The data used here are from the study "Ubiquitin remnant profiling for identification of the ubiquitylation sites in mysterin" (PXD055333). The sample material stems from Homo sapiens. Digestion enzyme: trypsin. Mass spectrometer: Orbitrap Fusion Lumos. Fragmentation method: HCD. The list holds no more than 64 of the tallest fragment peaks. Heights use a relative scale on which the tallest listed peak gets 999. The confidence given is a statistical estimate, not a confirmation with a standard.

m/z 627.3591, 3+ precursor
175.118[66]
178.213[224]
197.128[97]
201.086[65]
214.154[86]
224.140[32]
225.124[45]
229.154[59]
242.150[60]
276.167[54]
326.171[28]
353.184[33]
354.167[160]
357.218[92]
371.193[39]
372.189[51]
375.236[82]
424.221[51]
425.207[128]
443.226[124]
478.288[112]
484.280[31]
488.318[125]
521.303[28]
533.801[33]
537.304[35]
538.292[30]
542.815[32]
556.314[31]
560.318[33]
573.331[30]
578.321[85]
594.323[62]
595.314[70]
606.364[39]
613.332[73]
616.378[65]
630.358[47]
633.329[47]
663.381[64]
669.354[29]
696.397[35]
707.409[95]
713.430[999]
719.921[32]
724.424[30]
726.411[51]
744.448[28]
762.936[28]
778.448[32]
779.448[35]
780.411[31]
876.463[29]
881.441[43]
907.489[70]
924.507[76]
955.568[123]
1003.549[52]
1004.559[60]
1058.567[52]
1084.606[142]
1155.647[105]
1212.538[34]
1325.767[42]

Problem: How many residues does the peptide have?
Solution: Number of residues: 16.

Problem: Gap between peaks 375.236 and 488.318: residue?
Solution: Gap of 113.082 observed, consistent with residue mass 113.084 for leucine or isoleucine (L/I).

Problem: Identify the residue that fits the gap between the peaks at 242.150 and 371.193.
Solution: A residue mass of 129.043, that of glutamate (E), matches the observed gap of 129.043.

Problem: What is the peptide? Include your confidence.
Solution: QLEALGLAEK(gg)PQLVTR
Assignment confidence: 0.99

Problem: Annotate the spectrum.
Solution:
175.118  y1
201.086  EA internal
214.154  a2
224.140  b2-H2O
225.124  b2-NH3
242.150  b2
276.167  y2
353.184  b3-H2O
354.167  b3-NH3
357.218  y6++
371.193  b3
372.189  EK(gg) internal
375.236  y3
424.221  b4-H2O
425.207  b4-NH3
443.226  AEK(gg) internal
478.288  y7++
488.318  y4
533.801  y8-H2O++
537.304  b5-H2O
538.292  b5-NH3
542.815  y8++
594.323  b6-H2O
595.314  b6-NH3
616.378  y5
663.381  y11++
696.397  y6-NH3
707.409  b7-H2O
713.430  y6
719.921  y12++
778.448  b8-H2O
907.489  b9-H2O
955.568  y7
1084.606  y8
1155.647  y9

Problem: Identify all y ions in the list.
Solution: y1, y2, y3, y4, y5, y6, y7, y8, y9, y11 and y12.

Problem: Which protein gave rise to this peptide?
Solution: Synaptojanin-1 (SYNJ1, O43426), residues 405 to 420.

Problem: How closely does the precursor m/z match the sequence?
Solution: Calculation gives m/z 627.3582, hence an error of +1.5 ppm.

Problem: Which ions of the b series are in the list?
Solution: b2 and b3.